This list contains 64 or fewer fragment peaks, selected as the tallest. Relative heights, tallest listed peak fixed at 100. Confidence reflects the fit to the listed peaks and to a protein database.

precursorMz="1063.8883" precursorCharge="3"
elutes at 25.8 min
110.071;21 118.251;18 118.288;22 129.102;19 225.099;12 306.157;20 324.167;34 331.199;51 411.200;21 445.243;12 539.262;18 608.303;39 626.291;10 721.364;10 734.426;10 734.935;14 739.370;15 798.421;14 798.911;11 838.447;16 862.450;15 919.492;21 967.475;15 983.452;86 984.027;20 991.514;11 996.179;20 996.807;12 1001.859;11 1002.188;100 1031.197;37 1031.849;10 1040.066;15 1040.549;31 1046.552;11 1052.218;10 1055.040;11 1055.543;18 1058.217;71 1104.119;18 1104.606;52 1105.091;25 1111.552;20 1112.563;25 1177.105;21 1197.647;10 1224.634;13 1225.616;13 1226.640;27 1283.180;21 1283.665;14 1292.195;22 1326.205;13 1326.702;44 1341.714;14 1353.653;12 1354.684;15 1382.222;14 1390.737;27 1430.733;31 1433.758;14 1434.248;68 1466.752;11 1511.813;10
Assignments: y3+ 331.199, y4+ 445.243, y5+ 608.303, y8+ 983.452, y9+ 1111.552, y10+ 1224.634, y11+ 1353.653, y17++ 1055.543, y22++ 1326.205, y24++ 1433.758, y25+++ 1001.859, b3+ 324.167, b4+ 411.200, b5+ 539.262, b6+ 626.291, b7+ 739.370, b8+ 838.447, b9+ 967.475, b13+ 1466.752, b15++ 862.450, b18++ 1040.066, b19++ 1104.119, y1-H2O+ 129.102, y17-H2O++ 1046.552, b3-H2O+ 306.157, b7-H2O+ 721.364, b22-NH3++ 1283.180, parent-NH3+++ 1058.217, internal SH 225.099, Imm-H 110.071, y9+ isotope 1112.563
Top hit: VSHSQSLVELEEKEKIELKPYDYNPSK
Probability: 99%
PTMs: none
Monoisotopic mass: 3188.6241 Da
Precursor mass error: +5.9 ppm
Intensity explained: 47%
Backbone bonds with an ion: 18 of 26
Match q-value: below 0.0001
From protein: Indolepyruvate oxidoreductase subunit IorA (iorA2, Q6LZB6)
Position in protein: 162-188
Species: Methanococcus maripaludis
Stretches of unproven order: V1-S2, E11-K13, E14-K15, P20-D22, P25-K27

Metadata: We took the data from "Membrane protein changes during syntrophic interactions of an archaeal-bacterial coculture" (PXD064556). Species in the dataset: Nitratidesulfovibrio vulgaris str. Hildenborough and Methanococcus maripaludis S2. Experimental condition: treatment: monoculture; material: whole cells; medium: CCMA medium, anaerobic, 37 °C; time: stationary phase. Protease for the digest: trypsin. MS2 spectra: HCD, acquired on Orbitrap Exploris 480.